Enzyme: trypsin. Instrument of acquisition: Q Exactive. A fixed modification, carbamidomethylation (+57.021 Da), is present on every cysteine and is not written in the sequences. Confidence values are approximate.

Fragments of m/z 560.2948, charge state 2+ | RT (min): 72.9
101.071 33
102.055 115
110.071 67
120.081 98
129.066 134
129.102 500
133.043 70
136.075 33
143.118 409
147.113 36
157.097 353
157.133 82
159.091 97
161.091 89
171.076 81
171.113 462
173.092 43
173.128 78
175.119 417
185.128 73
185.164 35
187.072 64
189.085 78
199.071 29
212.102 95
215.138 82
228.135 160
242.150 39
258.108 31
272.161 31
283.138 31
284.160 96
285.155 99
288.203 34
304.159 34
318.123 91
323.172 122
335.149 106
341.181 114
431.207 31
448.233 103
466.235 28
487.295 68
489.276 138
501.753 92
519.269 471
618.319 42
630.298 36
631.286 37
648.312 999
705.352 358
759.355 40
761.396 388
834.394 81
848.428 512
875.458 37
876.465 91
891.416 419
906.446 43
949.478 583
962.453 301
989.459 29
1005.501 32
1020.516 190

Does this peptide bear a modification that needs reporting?
No modification to report.

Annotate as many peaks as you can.
y1 +R at 175.12; y2 +C at 335.15; y3 +L at 448.23; y4 +A at 519.27; y5 +E at 648.31; y6 +I at 761.40; y7 +S at 848.43; y8 +T at 949.48; y9 +A at 1020.52; b2 +VA at 171.11; b3 +T at 272.16; y2-NH3 at 318.12; y3-NH3 at 431.21; y5-H2O at 630.30; y5-NH3 at 631.29; y8-H2O^2 at 466.24; y9-H2O^2 at 501.75; b4-H2O at 341.18; a2 at 143.12; int AL-CO at 157.13; int TS-CO at 161.09; int TS-H2O at 171.08; int AT at 173.09; int AL at 185.13; int TS at 189.09; imm. E at 102.06; imm. C(cam) at 133.04

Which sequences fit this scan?
* VATSIEALCR [secure]

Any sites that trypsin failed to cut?
No site was missed.

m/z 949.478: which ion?
The identity of the m/z 949.478 peak is y8: the last 8 residues (TSIEALCR), charge 1+.